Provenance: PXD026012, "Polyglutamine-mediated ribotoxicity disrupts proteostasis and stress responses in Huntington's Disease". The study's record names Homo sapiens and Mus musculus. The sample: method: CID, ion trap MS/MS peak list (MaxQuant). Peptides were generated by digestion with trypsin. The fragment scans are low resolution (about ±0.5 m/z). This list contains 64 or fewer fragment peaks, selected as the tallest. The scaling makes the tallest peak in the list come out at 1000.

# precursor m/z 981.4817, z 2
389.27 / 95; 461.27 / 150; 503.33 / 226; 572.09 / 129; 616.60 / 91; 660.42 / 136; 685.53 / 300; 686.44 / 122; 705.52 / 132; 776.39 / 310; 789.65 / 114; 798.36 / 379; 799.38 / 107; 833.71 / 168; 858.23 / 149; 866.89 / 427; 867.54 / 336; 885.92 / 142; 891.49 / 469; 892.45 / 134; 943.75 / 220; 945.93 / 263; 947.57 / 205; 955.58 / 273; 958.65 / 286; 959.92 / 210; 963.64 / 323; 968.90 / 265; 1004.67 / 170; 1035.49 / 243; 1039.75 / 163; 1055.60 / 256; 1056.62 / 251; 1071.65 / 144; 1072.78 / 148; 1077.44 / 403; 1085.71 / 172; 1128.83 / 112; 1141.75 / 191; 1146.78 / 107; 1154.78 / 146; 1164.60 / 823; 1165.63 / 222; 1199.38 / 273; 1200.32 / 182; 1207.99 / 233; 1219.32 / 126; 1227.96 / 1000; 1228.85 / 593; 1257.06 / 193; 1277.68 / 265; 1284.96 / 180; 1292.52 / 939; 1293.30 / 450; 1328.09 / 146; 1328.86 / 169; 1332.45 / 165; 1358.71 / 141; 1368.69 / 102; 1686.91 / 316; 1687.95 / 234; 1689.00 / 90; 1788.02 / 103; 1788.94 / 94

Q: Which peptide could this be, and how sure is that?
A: {"[Carbamyl]-WLNDLLC[Carbamidomethyl]LDC[Carbamidomethyl]LNITR": "90%"}

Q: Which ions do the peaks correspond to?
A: 389.27 -> y3; 503.33 -> y4; 572.09 -> b4; 616.60 -> y5; 685.53 -> b5; 686.44 -> b5 isotope; 776.39 -> y6; 798.36 -> b6; 799.38 -> b6 isotope; 866.89 -> y14++; 891.49 -> y7; 892.45 -> y7 isotope; 958.65 -> b7; 1004.67 -> y8; 1071.65 -> b8; 1164.60 -> y9; 1165.63 -> y9 isotope; 1277.68 -> y10; 1686.91 -> b13; 1687.95 -> b13 isotope; 1788.02 -> b14; 1788.94 -> b14 isotope

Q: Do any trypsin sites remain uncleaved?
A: None present.

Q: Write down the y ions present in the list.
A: y3, y4, y5, y6, y7, y8, y9, y10 and y14.

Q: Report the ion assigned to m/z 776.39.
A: The peak at m/z 776.39 comes from y6, that is, the last 6 residues (CLNITR), charge 1+.